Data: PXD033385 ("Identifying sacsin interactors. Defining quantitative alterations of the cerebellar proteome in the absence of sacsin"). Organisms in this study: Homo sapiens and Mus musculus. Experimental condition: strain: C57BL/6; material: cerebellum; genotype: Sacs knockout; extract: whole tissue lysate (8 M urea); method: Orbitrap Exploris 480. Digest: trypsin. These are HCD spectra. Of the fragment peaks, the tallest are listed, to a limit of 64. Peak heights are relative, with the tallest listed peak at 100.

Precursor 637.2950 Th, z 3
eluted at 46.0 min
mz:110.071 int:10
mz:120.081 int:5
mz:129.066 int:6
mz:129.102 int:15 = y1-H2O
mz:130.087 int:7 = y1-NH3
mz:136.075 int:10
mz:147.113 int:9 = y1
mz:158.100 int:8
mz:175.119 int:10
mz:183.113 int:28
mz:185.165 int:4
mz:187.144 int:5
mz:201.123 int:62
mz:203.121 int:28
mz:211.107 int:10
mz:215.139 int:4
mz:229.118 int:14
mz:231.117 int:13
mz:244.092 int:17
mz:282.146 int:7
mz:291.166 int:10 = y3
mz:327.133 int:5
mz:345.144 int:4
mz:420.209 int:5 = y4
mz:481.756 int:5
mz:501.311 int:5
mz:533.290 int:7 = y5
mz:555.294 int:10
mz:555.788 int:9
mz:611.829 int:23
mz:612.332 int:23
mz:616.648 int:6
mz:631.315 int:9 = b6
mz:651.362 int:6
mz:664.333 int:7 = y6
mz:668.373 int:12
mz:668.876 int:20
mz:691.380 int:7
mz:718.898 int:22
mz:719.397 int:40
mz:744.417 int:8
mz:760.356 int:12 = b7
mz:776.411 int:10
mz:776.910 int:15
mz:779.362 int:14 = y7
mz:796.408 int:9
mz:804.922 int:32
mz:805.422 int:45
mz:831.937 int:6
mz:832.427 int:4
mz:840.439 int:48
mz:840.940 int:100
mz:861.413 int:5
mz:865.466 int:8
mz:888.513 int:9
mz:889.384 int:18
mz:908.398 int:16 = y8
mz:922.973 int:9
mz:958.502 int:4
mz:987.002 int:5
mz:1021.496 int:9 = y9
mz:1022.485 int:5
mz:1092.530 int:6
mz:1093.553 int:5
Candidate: GRTTTNEELEDMLESGK
Probability: 90%
Elemental formula: C76H128N22O33S | Precursor neutral mass: 1908.863 Da | Order taken from the database: G1-N6, S15-G16